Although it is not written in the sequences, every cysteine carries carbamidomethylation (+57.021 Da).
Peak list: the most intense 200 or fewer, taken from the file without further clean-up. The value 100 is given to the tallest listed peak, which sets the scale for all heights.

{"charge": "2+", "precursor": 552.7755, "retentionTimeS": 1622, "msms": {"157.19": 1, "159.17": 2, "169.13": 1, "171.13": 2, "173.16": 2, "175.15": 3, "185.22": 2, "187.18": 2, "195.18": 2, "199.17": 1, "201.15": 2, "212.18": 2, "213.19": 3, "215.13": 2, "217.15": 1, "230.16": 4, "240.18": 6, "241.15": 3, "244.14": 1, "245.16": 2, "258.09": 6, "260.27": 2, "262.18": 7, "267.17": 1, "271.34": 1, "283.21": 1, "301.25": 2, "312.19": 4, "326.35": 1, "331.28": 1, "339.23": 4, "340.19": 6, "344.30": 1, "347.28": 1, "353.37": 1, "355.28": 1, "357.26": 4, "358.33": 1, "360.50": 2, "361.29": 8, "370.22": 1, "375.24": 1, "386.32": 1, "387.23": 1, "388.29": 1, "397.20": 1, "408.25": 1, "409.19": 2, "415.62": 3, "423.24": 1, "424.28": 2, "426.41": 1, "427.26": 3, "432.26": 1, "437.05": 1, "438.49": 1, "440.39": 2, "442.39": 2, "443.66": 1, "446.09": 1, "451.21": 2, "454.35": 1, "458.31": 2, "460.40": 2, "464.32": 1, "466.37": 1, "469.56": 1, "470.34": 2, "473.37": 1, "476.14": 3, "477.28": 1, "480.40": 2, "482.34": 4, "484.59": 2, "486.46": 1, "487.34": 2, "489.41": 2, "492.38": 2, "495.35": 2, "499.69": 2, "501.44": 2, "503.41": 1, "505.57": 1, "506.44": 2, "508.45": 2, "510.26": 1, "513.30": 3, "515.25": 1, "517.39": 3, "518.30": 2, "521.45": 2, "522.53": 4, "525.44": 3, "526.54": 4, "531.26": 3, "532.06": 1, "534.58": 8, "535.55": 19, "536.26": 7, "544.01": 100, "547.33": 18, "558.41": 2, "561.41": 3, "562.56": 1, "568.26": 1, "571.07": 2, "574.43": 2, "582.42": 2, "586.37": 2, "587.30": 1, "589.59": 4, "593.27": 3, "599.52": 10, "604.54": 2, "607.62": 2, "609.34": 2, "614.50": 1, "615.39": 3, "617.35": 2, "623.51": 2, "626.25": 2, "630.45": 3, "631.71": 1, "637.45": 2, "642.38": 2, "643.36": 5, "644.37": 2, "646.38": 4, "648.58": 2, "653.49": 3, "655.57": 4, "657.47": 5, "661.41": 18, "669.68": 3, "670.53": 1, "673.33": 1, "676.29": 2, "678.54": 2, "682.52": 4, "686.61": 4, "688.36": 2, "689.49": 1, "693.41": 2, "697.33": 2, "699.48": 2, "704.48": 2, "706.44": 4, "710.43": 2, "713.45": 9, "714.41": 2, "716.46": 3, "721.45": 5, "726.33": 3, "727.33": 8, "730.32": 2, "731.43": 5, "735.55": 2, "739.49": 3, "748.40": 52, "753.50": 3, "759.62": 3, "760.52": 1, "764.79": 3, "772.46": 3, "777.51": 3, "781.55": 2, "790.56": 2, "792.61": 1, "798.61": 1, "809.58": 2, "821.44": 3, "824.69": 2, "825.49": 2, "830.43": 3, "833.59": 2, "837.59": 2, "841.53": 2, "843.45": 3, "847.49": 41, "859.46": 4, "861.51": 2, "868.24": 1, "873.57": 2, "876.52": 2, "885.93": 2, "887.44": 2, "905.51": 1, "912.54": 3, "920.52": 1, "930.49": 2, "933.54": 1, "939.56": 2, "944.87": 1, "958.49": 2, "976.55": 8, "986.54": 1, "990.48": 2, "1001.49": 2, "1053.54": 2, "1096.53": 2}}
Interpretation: QEVSNWVSR (firm, 99%)
Mods: none
Chemical formula: C47H73N15O16
Theoretical neutral mass: 1103.5360 Da
Precursor mass error: +0.4 ppm
Precursor neutral mass: 1103.536 Da
Residues whose order the peaks leave open: none
Explained peaks: 159.17 = imm W; 175.15 = y1; 230.16 = a2; 240.18 = b2-H2O; 245.16 = y2-NH3; 258.09 = b2; 262.18 = y2; 339.23 = b3-H2O; 340.19 = b3-NH3; 357.26 = b3; 358.33 = b3 isotope; 361.29 = y3; 427.26 = b4-NH3; 544.01 = p-H2O²⁺; 547.33 = y4; 643.36 = y5-H2O; 644.37 = y5-H2O isotope; 661.41 = y5; 726.33 = b6-H2O; 727.33 = b6-NH3; 748.40 = y6; 825.49 = b7-H2O; 830.43 = y7-NH3; 843.45 = b7; 847.49 = y7; 912.54 = b8-H2O; 930.49 = b8; 976.55 = y8

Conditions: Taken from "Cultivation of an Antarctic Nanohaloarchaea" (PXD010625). The sample: run type: fraction series; organism: Candidatus Nanohaloarchaeum antarcticus with Halorubrum lacusprofundi (enrichment co-culture); material: cells (whole cell protein extract); extract: SDS-PAGE gel slice, in-gel trypsin digest; fraction: gel slice 95-175 kDa. Digestion of the proteins employed trypsin. Data acquired on Orbitrap Fusion Lumos. Fragment tolerance: 0.5 m/z.